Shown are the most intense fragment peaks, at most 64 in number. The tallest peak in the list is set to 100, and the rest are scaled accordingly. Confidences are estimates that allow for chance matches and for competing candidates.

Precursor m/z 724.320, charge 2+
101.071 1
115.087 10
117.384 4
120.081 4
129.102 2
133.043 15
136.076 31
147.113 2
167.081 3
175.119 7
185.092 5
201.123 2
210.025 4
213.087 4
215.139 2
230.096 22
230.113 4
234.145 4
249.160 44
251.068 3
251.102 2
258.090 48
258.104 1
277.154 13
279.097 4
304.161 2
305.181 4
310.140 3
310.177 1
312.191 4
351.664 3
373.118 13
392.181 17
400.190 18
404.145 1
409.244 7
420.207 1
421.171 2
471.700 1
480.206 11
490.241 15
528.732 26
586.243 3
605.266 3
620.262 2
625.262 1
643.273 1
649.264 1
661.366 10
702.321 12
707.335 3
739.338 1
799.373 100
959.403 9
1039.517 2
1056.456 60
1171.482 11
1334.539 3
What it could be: {"IYDPC(+57.02)PPDWER": 0.99}
PTMs: carbamidomethylation on C5
Formula: C65H90N16O20S
Monoisotopic mass: 1446.6238 Da
Intensity explained: 85%
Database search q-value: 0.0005
Precursor neutral mass: 1446.625 Da
Cleavage: one end was not made by the enzyme
Residues the ladder does not order: none
Interpreted peaks: immonium C(cam) = 133.043, immonium Y = 136.076, y1 = 175.119, DP-CO internal = 185.092, DP internal = 213.087, PC(+57.02)-CO internal = 230.096, a2 = 249.160, YD-CO internal = 251.102, PC(+57.02) internal = 258.090, b2 = 277.154, YD internal = 279.097, y2 = 304.161, PPD internal = 310.140, y5 2+ = 351.664, DPC(+57.02) internal = 373.118, b3 = 392.181, y6 2+ = 400.190, y7 2+ = 480.206, y3 = 490.241, y8 2+ = 528.732, y9 2+ = 586.243, y4 = 605.266, PPDWE internal = 625.262, b5 = 649.264, y5 = 702.321, y6 = 799.373, y7 = 959.403, y8 = 1056.456, y9 = 1171.482, y10 = 1334.539

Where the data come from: The sample was taken from Porites lobata. Experimental condition: material: coral fragment; extract: host S9 post-mitochondrial protein fraction, tryptic digest. Digestion of the proteins employed trypsin. Run on Q Exactive, fragmented with HCD.